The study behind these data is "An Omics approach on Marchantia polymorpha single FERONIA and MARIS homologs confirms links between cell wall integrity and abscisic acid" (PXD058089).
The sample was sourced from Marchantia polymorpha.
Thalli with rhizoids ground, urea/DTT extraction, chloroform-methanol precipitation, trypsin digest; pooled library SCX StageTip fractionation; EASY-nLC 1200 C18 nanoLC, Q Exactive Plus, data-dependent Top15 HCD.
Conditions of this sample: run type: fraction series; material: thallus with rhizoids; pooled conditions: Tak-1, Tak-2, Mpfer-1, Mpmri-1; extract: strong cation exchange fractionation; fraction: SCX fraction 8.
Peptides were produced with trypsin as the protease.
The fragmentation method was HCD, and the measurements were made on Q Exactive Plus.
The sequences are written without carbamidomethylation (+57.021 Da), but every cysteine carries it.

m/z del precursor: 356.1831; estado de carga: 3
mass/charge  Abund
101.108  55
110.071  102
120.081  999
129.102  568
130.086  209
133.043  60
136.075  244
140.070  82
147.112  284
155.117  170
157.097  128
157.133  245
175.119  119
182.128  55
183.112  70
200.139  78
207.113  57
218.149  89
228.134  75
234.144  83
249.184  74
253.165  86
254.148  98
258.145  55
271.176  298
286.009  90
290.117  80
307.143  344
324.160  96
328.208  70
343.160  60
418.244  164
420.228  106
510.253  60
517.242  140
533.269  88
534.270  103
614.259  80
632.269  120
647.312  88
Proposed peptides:
1. KAAFDNLCK - 99%
Elemental formula: C46H75N13O14S
Intensity explained: 71%
Bonds covered: 7 of 8
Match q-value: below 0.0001
Order taken from the database: K1-A2
Peak annotations: 120.081 immonium F, 129.102 y(1)-H2O, 307.143 y(2), 271.176 b(3), 147.112 y(1), 130.086 y(1)-NH3, 418.244 b(4), 517.242 y(4)-NH3, 632.269 y(5)-NH3, 420.228 y(3), 534.270 y(4), 254.148 b(3)-NH3, 324.160 b(6) 2+, 647.312 b(6), 533.269 b(5), 253.165 b(3)-H2O, 290.117 y(2)-NH3, 200.139 b(2), 228.134 int NL, 183.112 b(2)-NH3, 343.160 int DNL, 133.043 immonium C(cam), 182.128 b(2)-H2O, 101.108 a(1)